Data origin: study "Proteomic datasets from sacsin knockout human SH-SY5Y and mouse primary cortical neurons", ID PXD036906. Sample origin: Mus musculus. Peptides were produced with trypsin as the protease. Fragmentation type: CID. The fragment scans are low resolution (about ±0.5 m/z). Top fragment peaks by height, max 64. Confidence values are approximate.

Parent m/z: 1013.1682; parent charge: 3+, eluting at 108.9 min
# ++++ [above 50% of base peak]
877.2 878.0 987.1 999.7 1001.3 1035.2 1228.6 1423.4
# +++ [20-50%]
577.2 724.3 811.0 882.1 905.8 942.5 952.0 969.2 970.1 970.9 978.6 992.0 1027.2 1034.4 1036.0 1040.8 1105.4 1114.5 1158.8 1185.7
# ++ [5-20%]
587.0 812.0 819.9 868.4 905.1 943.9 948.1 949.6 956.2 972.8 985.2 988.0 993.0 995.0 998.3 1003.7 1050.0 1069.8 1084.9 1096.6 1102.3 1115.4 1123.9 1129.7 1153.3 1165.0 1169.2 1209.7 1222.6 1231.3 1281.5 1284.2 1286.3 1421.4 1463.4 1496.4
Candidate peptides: {"[+229.1629]-WSPTGPATSNPNSNIMLASASFDSTVR": 0.90}
Calculated monoisotopic mass: 3036.4814 Da
Error: +0.5 ppm
Intensity explained: 35%
Bond coverage: 10 of 26
Taxon: Mus musculus
Measured neutral mass: 3036.483 Da
Order not fixed by the main ion series: W1-T4, G5-T8, S9-N10, P11-I15, S19-A20, D23-R27
Peak identities: y(5) 577.2, y(6) 724.3, y(7) 811.0, y(7) M+1 812.0, b(15)-18^2 868.4, b(15)^2 877.2, y(17)^2 905.8, y(9) 969.2, y(9) M+1 970.1, b(17)^2 999.7, b(8) 1027.2, b(18)^2 1035.2, y(11) 1153.3, y(23)^2 1169.2, b(10) 1228.6, b(22)^2 1231.3, b(12)-18 1421.4